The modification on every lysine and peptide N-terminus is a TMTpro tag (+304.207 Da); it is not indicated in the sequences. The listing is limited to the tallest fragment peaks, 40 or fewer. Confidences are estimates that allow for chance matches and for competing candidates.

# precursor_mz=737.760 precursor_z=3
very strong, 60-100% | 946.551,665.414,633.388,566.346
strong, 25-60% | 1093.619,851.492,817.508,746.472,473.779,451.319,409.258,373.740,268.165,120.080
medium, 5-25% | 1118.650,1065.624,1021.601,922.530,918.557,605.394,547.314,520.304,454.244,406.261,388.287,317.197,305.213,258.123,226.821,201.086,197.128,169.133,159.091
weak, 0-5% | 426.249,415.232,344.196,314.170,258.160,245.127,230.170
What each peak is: 451.319 is y1 +K | 566.346 is y2 +D | 665.414 is y3 +V | 851.492 is y4 +W | 426.249 is y4(2+) | 922.530 is y5 +A | 1021.601 is y6 +V | 1118.650 is y7 +P | 406.261 is b1 +T | 520.304 is b2 +N | 633.388 is b3 +I | 746.472 is b4 +L | 817.508 is b5 +A | 946.551 is b6 +E | 1093.619 is b7 +F | 605.394 is a3 | 918.557 is a6 | 1065.624 is a7 | 169.133 is int. PV-28 | 197.128 is int. PV | 201.086 is int. AE | 245.127 is int. FP | 258.123 is int. AW | 268.165 is int. PVA | 314.170 is int. LAE | 344.196 is int. FPV | 415.232 is int. FPVA | 454.244 is int. PVAW | 120.080 is imm. F | 159.091 is imm. W | 305.213 is whole tag
First choice: TNILAEFPVAWVDK
Confidence: 0.99
Other candidates: none in contention
Mods: only the fixed ones | Intensity explained: 84% | Order not fixed by the main ion series: none

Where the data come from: Proteins were proteolysed with trypsin. Instrument of acquisition: Orbitrap Fusion Lumos.